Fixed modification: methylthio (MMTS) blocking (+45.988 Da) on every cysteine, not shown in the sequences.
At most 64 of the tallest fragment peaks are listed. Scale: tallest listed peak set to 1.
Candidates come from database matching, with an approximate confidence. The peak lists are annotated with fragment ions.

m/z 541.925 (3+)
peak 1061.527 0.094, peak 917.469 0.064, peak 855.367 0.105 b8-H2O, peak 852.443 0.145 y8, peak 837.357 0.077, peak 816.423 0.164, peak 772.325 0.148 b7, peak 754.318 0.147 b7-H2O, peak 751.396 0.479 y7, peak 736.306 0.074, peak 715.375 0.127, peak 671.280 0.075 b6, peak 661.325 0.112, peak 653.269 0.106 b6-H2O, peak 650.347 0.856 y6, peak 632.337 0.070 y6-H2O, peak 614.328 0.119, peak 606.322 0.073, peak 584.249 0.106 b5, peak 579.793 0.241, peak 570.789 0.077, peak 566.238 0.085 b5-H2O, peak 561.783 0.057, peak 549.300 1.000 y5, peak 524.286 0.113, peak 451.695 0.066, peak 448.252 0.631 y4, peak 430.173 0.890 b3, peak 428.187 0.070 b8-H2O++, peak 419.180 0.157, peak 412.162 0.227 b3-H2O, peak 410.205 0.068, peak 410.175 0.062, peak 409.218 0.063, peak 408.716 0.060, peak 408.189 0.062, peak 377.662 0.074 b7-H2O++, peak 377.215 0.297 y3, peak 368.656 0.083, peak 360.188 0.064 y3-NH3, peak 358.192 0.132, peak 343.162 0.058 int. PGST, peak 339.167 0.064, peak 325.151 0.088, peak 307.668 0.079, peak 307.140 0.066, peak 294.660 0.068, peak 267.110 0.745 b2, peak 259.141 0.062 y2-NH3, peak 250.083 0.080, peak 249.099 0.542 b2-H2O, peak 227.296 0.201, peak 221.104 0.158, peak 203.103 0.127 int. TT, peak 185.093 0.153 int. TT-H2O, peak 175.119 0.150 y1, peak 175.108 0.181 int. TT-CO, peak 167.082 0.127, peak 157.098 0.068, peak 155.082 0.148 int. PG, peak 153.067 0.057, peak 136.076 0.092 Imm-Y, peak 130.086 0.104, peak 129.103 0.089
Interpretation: EHYPGSTTTTTATTR [very high]
Modified residues: none | Molecular formula: C67H106N20O27 | Calculated mass: 1622.7536 Da | Explained intensity: 70% | Bonds covered: 11 of 14 | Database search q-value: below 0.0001 | Measured neutral mass: 1622.753 Da | Order taken from the database: E1-H2, P4-G5

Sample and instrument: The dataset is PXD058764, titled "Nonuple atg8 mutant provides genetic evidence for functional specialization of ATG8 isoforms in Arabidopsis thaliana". The sample originates from Arabidopsis thaliana. Experimental condition: strain: Col-0; material: seedlings, 7-day-old; extract: streptavidin pull-down of biotinylated proteins, on-bead trypsin digest. The peptides result from digestion with trypsin. Fragmentation was carried out by HCD, with Orbitrap Exploris 480 as the instrument.